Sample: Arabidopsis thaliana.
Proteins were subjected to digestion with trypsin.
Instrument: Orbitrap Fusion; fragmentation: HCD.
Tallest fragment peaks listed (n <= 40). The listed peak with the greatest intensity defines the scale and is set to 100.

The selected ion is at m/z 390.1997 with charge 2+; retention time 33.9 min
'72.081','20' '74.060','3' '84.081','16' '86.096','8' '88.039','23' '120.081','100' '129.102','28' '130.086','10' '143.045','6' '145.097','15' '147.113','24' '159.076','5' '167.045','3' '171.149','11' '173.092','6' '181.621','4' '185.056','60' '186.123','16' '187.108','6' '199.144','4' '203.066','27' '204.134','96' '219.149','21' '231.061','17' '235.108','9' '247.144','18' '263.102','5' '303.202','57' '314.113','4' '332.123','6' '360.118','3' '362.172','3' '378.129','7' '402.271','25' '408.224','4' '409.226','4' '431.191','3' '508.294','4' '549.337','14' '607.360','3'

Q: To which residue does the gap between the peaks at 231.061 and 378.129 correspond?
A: A residue mass of 147.068, that of phenylalanine (F), matches the observed gap of 147.068.

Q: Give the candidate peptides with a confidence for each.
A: {"DDFVVGK": "confident"}

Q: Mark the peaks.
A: [(147.113, "y1"), (204.134, "y2"), (303.202, "y3"), (402.271, "y4"), (549.337, "y5"), (231.061, "b2"), (378.129, "b3"), (129.102, "y1-H2O"), (130.086, "y1-NH3"), (186.123, "y2-H2O"), (187.108, "y2-NH3"), (360.118, "b3-H2O"), (88.039, "a1"), (203.066, "a2"), (171.149, "int(VV-CO)"), (199.144, "int(VV)"), (219.149, "int(FV-CO)"), (235.108, "int(DF-CO)"), (247.144, "int(FV)"), (263.102, "int(DF)"), (362.172, "int(DFV)"), (72.081, "Imm-V"), (84.081, "Imm-K-NH3"), (120.081, "Imm-F")]

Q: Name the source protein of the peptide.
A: Serine/threonine-protein kinase STN7, chloroplastic (STN7, Q9S713), residues 132 to 138 (shared; other genes: 1).

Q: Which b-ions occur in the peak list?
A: b2 and b3.

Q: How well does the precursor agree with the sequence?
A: The theoretical value, m/z 390.2003, yields a relative error of -1.6 ppm.